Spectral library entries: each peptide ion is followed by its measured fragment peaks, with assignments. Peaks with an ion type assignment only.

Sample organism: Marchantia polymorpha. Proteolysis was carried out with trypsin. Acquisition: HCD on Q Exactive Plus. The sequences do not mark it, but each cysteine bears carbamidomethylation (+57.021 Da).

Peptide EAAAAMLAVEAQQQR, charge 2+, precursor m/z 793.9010
(157.133,165) = internal LA-CO
(175.119,177) = y1
(185.128,219) = internal LA
(201.086,143) = b2
(272.123,277) = b3
(303.174,136) = y2
(325.149,190) = b4-H2O
(343.160,236) = b4
(396.188,291) = b5-H2O
(414.198,264) = b5
(545.238,177) = b6
(559.297,165) = y4
(630.333,366) = y5
(658.321,179) = b7
(759.372,570) = y6
(858.441,689) = y7
(929.477,999) = y8
(1042.563,708) = y9
(1173.600,506) = y10
(1244.645,372) = y11
Match confidence: 99%

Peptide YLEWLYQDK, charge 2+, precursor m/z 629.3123
(129.102,39) = y1-H2O
(130.086,23) = y1-NH3
(136.075,977) = Y immonium
(147.112,48) = y1
(159.091,54) = W immonium
(215.138,29) = internal LE-CO
(243.133,48) = internal LE
(244.092,21) = internal QD
(249.159,999) = a2
(262.139,115) = y2
(272.175,27) = internal WL-CO
(277.154,352) = b2
(288.133,30) = internal EW-CO
(292.128,31) = internal YQ
(298.116,39) = internal EW-H2O
(300.171,43) = internal WL
(316.129,72) = internal EW
(372.187,87) = y3-H2O
(373.171,74) = y3-NH3
(390.197,118) = y3
(406.195,102) = b3
(407.155,40) = internal YQD
(411.201,65) = internal LEW-H2O
(429.212,87) = internal LEW
(463.230,22) = internal WLY
(553.260,361) = y4
(592.276,33) = b4
(666.344,226) = y5
(852.422,303) = y6
(963.450,100) = y7-H2O
(981.464,427) = y7
(1094.550,93) = y8
Match confidence: 99%

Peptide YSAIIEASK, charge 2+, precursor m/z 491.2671
(129.102,59) = y1-H2O
(136.076,999) = Y immonium
(147.113,38) = y1
(223.107,297) = a2
(233.092,167) = b2-H2O
(234.145,48) = y2
(251.102,102) = b2
(304.128,130) = b3-H2O
(305.181,101) = y3
(322.139,44) = b3
(416.212,40) = y4-H2O
(427.254,29) = internal AIIE
(434.224,116) = y4
(547.308,210) = y5
(660.390,116) = y6
(731.430,306) = y7
(818.460,292) = y8
Match confidence: 99%